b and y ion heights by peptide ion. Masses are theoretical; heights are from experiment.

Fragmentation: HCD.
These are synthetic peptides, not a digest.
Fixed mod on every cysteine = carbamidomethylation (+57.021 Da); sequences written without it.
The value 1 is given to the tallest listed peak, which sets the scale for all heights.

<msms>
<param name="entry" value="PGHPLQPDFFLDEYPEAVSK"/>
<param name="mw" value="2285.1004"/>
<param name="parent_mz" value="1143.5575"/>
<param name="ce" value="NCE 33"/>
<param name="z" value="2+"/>
<productMz>147.113 234.145 292.140 333.213 389.193 404.250 502.277 630.336 630.346 682.835 747.357 793.409 828.888 828.893 842.416 922.452 989.484 1037.479 1136.552 1150.563 1249.636 1444.699 1493.706 1656.769 1656.779 1784.838</productMz>
<intensity>0.12 0.25 0.67 0.13 0.11 0.18 0.16 1.00 1.00 0.06 0.10 0.18 0.05 0.05 0.08 0.16 0.10 0.11 0.06 0.11 0.05 0.10 0.12 0.43 0.43 0.17</intensity>
<ion>"y1" "y2" "b3" "y3" "b4" "y4" "b5" "b6" "y6" "b12^2" "b13^2" "y7" "b14^2" "y14^2" "b8" "y8" "b9" "y9" "b10" "y10" "b11" "y12" "b13" "b14" "y14" "y15"</ion>
</msms>

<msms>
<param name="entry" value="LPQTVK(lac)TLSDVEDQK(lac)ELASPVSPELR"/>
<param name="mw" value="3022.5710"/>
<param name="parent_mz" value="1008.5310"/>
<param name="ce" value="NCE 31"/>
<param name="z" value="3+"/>
<productMz>175.119 209.126 211.144 288.203 339.203 399.229 514.298 539.319 601.330 739.435 797.452 884.484 913.973 953.567 955.521 1036.013 1068.605 1070.555 1092.555 1162.597 1197.647 1254.694 1383.737 1397.763 1455.751 1498.764 1626.822 1640.849</productMz>
<intensity>0.34 0.05 0.13 0.16 0.18 0.14 0.45 0.18 0.50 0.12 0.98 0.94 0.65 0.22 1.00 0.11 0.19 0.05 0.06 0.02 0.14 0.17 0.10 0.07 0.18 0.02 0.07 0.02</intensity>
<ion>"y1" "y3^2" "b2" "y2" "b3" "y7^2" "y4" "b5" "y5" "b6" "y7" "y8" "b15^2" "b8" "y9" "y18^2" "y10" "b18^2" "y19^2" "b20^2" "y11" "b11" "b12" "y12" "y25^2" "b13" "b14" "y14"</ion>
</msms>

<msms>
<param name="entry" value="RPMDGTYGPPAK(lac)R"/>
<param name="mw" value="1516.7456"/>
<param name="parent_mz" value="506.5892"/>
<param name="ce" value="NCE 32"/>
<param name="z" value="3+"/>
<productMz>175.119 272.166 320.692 329.652 349.203 375.235 385.202 411.184 430.735 439.695 446.272 488.221 500.229 543.325 557.250 567.283 640.378 658.298 697.399 821.361 860.462 878.383 961.510 975.435</productMz>
<intensity>0.25 0.12 0.53 0.04 0.04 0.03 0.05 0.01 0.01 0.08 0.07 0.13 0.11 1.00 0.08 0.01 0.45 0.32 0.27 0.09 0.03 0.31 0.01 0.01</intensity>
<ion>"y1" "y4^2" "y5^2" "b6^2" "y6^2" "y2" "b3" "b7^2" "y7^2" "b8^2" "y3" "b9^2" "b4" "y4" "b5" "y10^2" "y5" "b6" "y6" "b7" "y7" "b8" "y8" "b9"</ion>
</msms>

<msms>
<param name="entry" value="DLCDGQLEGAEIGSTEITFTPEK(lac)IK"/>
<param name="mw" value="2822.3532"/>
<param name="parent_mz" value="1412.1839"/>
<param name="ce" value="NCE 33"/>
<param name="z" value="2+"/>
<productMz>229.118 460.313 686.408 787.456 1035.572 1148.656 1522.800</productMz>
<intensity>0.10 0.19 1.00 0.34 0.42 0.13 0.32</intensity>
<ion>"b2" "y3" "y5" "y6" "y8" "y9" "y13"</ion>
</msms>

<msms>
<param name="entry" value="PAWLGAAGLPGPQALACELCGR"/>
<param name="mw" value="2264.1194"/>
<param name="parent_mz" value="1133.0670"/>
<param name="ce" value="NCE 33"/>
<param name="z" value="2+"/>
<productMz>169.097 175.119 232.140 355.176 392.171 468.261 505.255 525.282 596.319 634.298 637.803 667.356 714.840 724.378 771.382 794.328 837.462 865.365 978.450 1049.487 1274.598 1331.620 1428.672 1541.756 1598.778 1669.815 1740.852 1797.873 1910.958</productMz>
<intensity>0.10 0.08 0.03 0.27 0.03 0.08 0.05 0.05 0.11 0.02 0.02 0.05 0.05 0.16 0.01 0.03 0.04 0.06 0.05 0.05 0.07 0.06 1.00 0.06 0.17 0.10 0.03 0.11 0.01</intensity>
<ion>"b2" "y1" "y2" "b3" "y3" "b4" "y4" "b5" "b6" "y5" "y11^2" "b7" "y13^2" "b8" "y14^2" "y6" "b9" "y7" "y8" "y9" "y11" "y12" "y13" "y14" "y15" "y16" "y17" "y18" "y19"</ion>
</msms>

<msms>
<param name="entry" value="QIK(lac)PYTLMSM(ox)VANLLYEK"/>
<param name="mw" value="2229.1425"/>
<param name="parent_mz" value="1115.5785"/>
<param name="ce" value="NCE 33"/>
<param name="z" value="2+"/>
<productMz>147.113 242.150 276.155 439.219 442.266 552.303 665.387 779.430 850.467 949.535 1096.571 1183.603 1314.643 1427.727 1528.775 1788.891</productMz>
<intensity>0.24 0.50 0.30 0.60 1.00 0.39 0.14 0.34 0.44 0.22 0.12 0.29 0.25 0.12 0.14 0.28</intensity>
<ion>"y1" "b2" "y2" "y3" "b3" "y4" "y5" "y6" "y7" "y8" "y9" "y10" "y11" "y12" "y13" "y15"</ion>
</msms>

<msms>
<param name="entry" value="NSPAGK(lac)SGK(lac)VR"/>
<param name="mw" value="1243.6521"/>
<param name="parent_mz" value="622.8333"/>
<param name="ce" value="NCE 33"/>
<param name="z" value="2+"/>
<productMz>175.119 202.082 274.187 299.135 370.172 427.194 474.303 627.310 771.363 1043.584 1130.616</productMz>
<intensity>1.00 0.10 0.51 0.05 0.34 0.05 0.56 0.06 0.04 0.44 0.43</intensity>
<ion>"y1" "b2" "y2" "b3" "b4" "b5" "y3" "b6" "b8" "y9" "y10"</ion>
</msms>

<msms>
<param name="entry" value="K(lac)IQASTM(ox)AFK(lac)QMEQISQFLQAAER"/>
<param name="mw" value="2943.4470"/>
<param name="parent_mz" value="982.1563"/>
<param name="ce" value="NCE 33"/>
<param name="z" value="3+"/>
<productMz>175.119 257.155 304.162 314.207 375.199 442.266 446.236 513.303 574.294 687.378 834.447 919.455 962.505 1049.537 1066.524 1162.621 1290.680</productMz>
<intensity>1.00 0.11 0.32 0.40 0.26 0.28 0.46 0.17 0.35 0.44 0.39 0.11 0.17 0.57 0.14 0.26 0.12</intensity>
<ion>"y1" "b4^2" "y2" "b2" "y3" "b3" "y4" "b4" "y5" "y6" "y7" "b8" "y8" "y9" "b9" "y10" "y11"</ion>
</msms>

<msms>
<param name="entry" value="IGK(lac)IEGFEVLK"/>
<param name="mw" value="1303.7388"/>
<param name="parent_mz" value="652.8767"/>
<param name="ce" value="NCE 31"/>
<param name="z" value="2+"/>
<productMz>147.113 171.113 260.197 359.265 371.229 467.766 484.313 488.308 523.282 567.824 596.335 613.356 635.376 692.398 817.445 821.440 934.524 946.488 1045.556 1134.641 1191.662</productMz>
<intensity>0.29 0.08 0.12 0.08 1.00 0.01 0.04 0.05 0.01 0.08 0.01 0.02 0.03 0.35 0.02 0.57 0.57 0.02 0.03 0.06 0.29</intensity>
<ion>"y1" "b2" "y2" "y3" "b3" "y8^2" "b4" "y4" "b9^2" "y9^2" "y10^2" "b5" "y5" "y6" "b7" "y7" "y8" "b8" "b9" "y9" "y10"</ion>
</msms>

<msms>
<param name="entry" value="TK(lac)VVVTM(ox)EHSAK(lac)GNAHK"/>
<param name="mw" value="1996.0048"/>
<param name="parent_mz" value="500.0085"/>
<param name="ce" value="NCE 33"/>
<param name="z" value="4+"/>
<productMz>142.589 147.113 201.123 284.172 300.192 302.171 341.177 355.209 363.698 401.239 466.886 469.252 491.254 500.308 511.262 526.273 575.784 599.376 649.301 699.825 726.389 749.359 797.426 798.894 884.458 1021.517 1150.560</productMz>
<intensity>0.02 0.74 0.48 0.23 0.12 1.00 0.03 0.12 0.08 0.81 0.05 0.04 0.09 0.26 0.25 0.35 0.11 0.04 0.19 0.92 0.15 0.74 0.10 0.25 0.40 0.18 0.15</intensity>
<ion>"y2^2" "y1" "b3^2" "y2" "b5^2" "b2" "y9^3" "y3" "y6^2" "b3" "y12^3" "y4" "b12^3" "b4" "y9^2" "y5" "y10^2" "b5" "y11^2" "y12^2" "y6" "y13^2" "y7" "y14^2" "y8" "y9" "y10"</ion>
</msms>

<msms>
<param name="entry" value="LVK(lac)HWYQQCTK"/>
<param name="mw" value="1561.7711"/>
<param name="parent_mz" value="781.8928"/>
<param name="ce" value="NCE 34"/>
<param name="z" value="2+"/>
<productMz>147.113 213.160 248.160 413.276 514.272 550.335 736.414</productMz>
<intensity>1.00 0.21 0.29 0.57 0.18 0.37 0.22</intensity>
<ion>"y1" "b2" "y2" "b3" "b7^2" "b4" "b5"</ion>
</msms>